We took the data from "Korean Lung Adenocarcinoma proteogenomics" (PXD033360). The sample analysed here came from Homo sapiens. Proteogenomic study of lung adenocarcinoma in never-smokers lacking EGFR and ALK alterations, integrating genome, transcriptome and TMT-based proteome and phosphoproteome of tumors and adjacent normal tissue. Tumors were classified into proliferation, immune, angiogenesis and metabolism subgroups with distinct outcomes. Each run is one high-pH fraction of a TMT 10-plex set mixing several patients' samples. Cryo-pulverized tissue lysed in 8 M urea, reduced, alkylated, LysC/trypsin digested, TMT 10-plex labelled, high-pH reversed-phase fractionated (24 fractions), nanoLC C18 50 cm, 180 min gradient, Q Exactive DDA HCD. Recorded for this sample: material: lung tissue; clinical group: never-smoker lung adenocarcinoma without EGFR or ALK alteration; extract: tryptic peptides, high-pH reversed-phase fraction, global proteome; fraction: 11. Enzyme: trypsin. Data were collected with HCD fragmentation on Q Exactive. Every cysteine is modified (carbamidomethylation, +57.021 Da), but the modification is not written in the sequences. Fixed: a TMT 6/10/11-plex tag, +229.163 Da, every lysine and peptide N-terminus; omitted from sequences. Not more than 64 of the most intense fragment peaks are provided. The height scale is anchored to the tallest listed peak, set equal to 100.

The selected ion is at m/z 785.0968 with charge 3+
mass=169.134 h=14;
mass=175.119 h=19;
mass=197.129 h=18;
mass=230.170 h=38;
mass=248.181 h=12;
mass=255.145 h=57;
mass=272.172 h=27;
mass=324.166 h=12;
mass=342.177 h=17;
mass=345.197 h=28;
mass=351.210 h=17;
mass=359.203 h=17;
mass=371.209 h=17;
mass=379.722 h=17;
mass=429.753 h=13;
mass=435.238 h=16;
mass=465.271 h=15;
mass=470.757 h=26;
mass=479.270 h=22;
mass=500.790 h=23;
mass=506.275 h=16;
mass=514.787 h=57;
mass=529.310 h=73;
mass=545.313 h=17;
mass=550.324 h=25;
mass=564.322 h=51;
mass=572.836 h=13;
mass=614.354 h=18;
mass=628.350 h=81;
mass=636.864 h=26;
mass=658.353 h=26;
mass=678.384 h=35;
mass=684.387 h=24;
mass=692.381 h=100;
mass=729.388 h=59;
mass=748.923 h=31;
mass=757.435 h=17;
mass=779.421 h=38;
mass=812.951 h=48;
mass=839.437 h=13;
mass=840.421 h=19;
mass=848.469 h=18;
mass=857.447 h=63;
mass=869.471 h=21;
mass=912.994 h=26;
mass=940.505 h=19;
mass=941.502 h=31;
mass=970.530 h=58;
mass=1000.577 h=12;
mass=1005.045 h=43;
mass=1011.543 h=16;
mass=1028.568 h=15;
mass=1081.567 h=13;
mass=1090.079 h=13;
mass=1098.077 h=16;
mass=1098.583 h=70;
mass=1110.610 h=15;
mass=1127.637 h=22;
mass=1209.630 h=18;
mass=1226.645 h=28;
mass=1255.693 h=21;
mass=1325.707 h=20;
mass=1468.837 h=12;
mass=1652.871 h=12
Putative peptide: DVTRGQAAVQQLQAEGLSPR
Match probability: 0.99
Mods: only the fixed ones
Formula: C96[13C]4H170N31[15N]O33
Mass error: -1.1 ppm
Cleavages seen: 17 of 19
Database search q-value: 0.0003
Protein: Carbonyl reductase [NADPH] 1 (CBR1, P16152)
Organism: Homo sapiens
Measured neutral mass: 2352.269 Da
Residues the ladder does not order: V2-T3, Q6-A7
Explained peaks: y1 175.119, tag ion 230.170, y2-17 255.145, y2 272.172, y3-17 342.177, b1 345.197, b4(2+) 351.210, y3 359.203, b5-17(2+) 371.209, b5(2+) 379.722, b6-17(2+) 435.238, b7-17(2+) 470.757, b7(2+) 479.270, b8-17(2+) 506.275, b8(2+) 514.787, y5 529.310, b3 545.313, b9(2+) 564.322, b10(2+) 628.350, y6 658.353, b4-17 684.387, b11(2+) 692.381, y7 729.388, b12(2+) 748.923, p-17(3+) 779.421, b13(2+) 812.951, y8-18 839.437, y8-17 840.421, b14(2+) 848.469, y8 857.447, b6-17 869.471, b15(2+) 912.994, b7-17 940.505, b16(2+) 941.502, y9 970.530, a8 1000.577, y19(2+) 1005.045, b8-17 1011.543, b8 1028.568, y10-17 1081.567, b19(2+) 1090.079, y10 1098.583, b9-17 1110.610, b9 1127.637, y11-17 1209.630, y11 1226.645, b10 1255.693, y12 1325.707, y16 1652.871